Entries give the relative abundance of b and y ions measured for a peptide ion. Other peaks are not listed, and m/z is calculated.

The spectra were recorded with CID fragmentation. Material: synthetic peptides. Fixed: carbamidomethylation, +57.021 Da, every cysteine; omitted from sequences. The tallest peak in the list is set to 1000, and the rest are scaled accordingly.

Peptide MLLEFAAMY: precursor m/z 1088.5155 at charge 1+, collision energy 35
358.216   7 [b3]
384.159   6 [y3]
455.196   7 [y4]
487.258   28 [b4]
602.264   41 [y5]
634.327   48 [b5]
705.364   120 [b6]
731.307   78 [y6]
776.401   565 [b7]
844.391   18 [y7]
907.442   1000 [b8]
957.475   18 [y8]

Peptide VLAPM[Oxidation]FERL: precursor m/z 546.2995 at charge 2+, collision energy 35
213.160   284 [b2]
282.661   1 [y4 2+]
284.197   216 [b3]
288.203   27 [y2]
356.178   16 [y5 2+]
381.250   2 [b4]
404.705   1000 [y6 2+]
417.246   16 [y3]
440.223   886 [y7 2+]
480.752   108 [b8 2+]
496.765   44 [y8 2+]
528.285   37 [b5]
564.314   37 [y4]
675.353   10 [b6]
711.349   14 [y5]
804.396   21 [b7]
808.402   757 [y6]
879.439   407 [y7]
960.497   3 [b8]
992.523   12 [y8]

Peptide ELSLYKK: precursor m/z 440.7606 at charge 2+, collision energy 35
147.113   122 [y1]
243.134   165 [b2]
275.208   106 [y2]
276.181   22 [y4 2+]
319.697   119 [y5 2+]
330.166   26 [b3]
376.239   493 [y6 2+]
551.355   138 [y4]
606.313   69 [b5]
638.387   1000 [y5]
734.408   183 [b6]
751.471   22 [y6]

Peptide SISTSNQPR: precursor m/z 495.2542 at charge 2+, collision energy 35
175.119   38 [y1]
201.123   245 [b2]
272.172   377 [y2]
288.155   61 [b3]
301.156   5 [y5 2+]
351.680   9 [y6 2+]
389.203   21 [b4]
395.196   409 [y7 2+]
400.230   59 [y3]
476.235   74 [b5]
514.273   100 [y4]
590.278   37 [b6]
601.305   159 [y5]
702.353   140 [y6]
718.337   172 [b7]
789.385   1000 [y7]
815.389   15 [b8]
902.469   1 [y8]

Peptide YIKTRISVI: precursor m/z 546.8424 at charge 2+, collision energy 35
231.170   57 [y2]
277.155   177 [b2]
294.197   6 [y5 2+]
318.202   21 [y3]
331.703   23 [b5 2+]
388.245   49 [b6 2+]
405.250   29 [b3]
408.769   1000 [y7 2+]
431.286   81 [y4]
431.761   81 [b7 2+]
465.311   156 [y8 2+]
481.295   759 [b8 2+]
506.297   100 [b4]
587.388   123 [y5]
662.398   37 [b5]
688.435   562 [y6]
775.482   88 [b6]
816.530   998 [y7]
862.515   78 [b7]
929.614   21 [y8]
961.583   83 [b8]

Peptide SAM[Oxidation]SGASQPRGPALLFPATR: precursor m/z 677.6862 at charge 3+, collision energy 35
222.632   2 [y4 2+]
276.167   2 [y2]
296.166   8 [y5 2+]
306.112   33 [b3]
347.204   10 [y3]
352.708   7 [y6 2+]
393.144   68 [b4]
409.250   7 [y7 2+]
444.257   158 [y4]
450.165   34 [b5]
493.295   30 [y9 2+]
495.227   12 [b10 2+]
521.202   89 [b6]
523.738   13 [b11 2+]
572.264   29 [b12 2+]
591.325   191 [y5]
599.856   35 [y11 2+]
607.783   43 [b13 2+]
608.234   56 [b7]
648.383   998 [y12 2+]
664.325   70 [b14 2+]
704.409   136 [y6]
712.412   340 [y13 2+]
720.867   144 [b15 2+]
736.293   172 [b8]
755.928   711 [y14 2+]
791.447   180 [y15 2+]
794.401   123 [b16 2+]
817.493   41 [y7]
819.957   611 [y16 2+]
833.346   24 [b9]
842.927   7 [b17 2+]
863.473   1000 [y17 2+]
878.446   25 [b18 2+]
888.530   16 [y8]
928.970   25 [b19 2+]
936.991   221 [y18 2+]
985.583   15 [y9]
989.447   20 [b10]
1042.604   9 [y10]
1046.468   7 [b11]
1143.521   2 [b12]
1214.558   1 [b13]
1327.642   2 [b14]

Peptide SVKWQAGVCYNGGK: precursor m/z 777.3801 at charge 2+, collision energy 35
261.156   40 [y3]
315.203   82 [b3]
375.199   56 [y4]
379.203   3 [b7 2+]
399.184   4 [y7 2+]
428.737   9 [b8 2+]
463.213   19 [y9 2+]
501.282   349 [b4]
527.243   6 [y10 2+]
538.262   102 [y5]
590.284   17 [b10 2+]
620.282   67 [y11 2+]
629.341   177 [b5]
647.306   20 [b11 2+]
675.817   905 [b12 2+]
684.330   1000 [y12 2+]
698.293   406 [y6]
700.378   195 [b6]
704.327   56 [b13 2+]
757.399   62 [b7]
797.361   108 [y7]
854.383   650 [y8]
856.468   186 [b8]
925.420   691 [y9]
1016.498   39 [b9]
1053.478   561 [y10]
1179.562   52 [b10]
1239.557   692 [y11]
1293.604   56 [b11]
1350.626   58 [b12]
1367.652   37 [y12]
1407.647   38 [b13]

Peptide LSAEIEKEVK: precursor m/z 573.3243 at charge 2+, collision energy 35
201.123   98 [b2]
246.181   471 [y2]
272.160   16 [b3]
373.226   87 [y6 2+]
375.224   70 [y3]
386.216   4 [b7 2+]
401.203   165 [b4]
437.748   46 [y7 2+]
450.737   31 [b8 2+]
473.266   708 [y8 2+]
500.271   39 [b9 2+]
503.319   277 [y4]
514.287   63 [b5]
516.782   1000 [y9 2+]
632.361   398 [y5]
643.330   86 [b6]
745.445   526 [y6]
771.425   77 [b7]
874.488   265 [y7]
900.467   851 [b8]
945.525   410 [y8]
999.536   385 [b9]
1032.557   124 [y9]